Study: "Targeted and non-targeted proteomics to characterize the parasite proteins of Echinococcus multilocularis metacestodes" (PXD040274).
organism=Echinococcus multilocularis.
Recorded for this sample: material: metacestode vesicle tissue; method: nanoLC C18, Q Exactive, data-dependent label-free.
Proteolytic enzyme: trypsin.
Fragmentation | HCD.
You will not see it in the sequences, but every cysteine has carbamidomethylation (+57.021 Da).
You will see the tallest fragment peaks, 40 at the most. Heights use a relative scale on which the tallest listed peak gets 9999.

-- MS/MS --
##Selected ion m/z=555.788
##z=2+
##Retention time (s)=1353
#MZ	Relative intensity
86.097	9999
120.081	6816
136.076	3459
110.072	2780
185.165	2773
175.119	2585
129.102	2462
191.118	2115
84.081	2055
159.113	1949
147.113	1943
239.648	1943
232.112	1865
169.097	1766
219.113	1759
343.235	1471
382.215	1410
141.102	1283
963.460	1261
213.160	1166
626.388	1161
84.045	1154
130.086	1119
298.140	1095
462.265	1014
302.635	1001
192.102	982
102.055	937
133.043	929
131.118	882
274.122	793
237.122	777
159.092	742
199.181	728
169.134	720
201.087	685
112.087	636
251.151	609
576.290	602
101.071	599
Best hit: FAEAVDRFR 90%
PTMs: none
Formula: C50H75N15O14
Monoisotopic mass: 1109.5618 Da
Share of listed intensity explained: 26%
Bond coverage: 3 of 8
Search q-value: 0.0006
Protein match: Coatomer subunit alpha (EmuJ_000424800, A0A068XXS2)
Protein positions: 1061-1069
Stretches of unproven order: F1-A2, A4-F8
Peak labels: 84.045: imm(E-H2O), 102.055: imm(E), 112.087: imm(R-NH3), 120.081: imm(F), 175.119: y1, 191.118: a2, 219.113: b2, 382.215: y6^2, 576.290: y4-NH3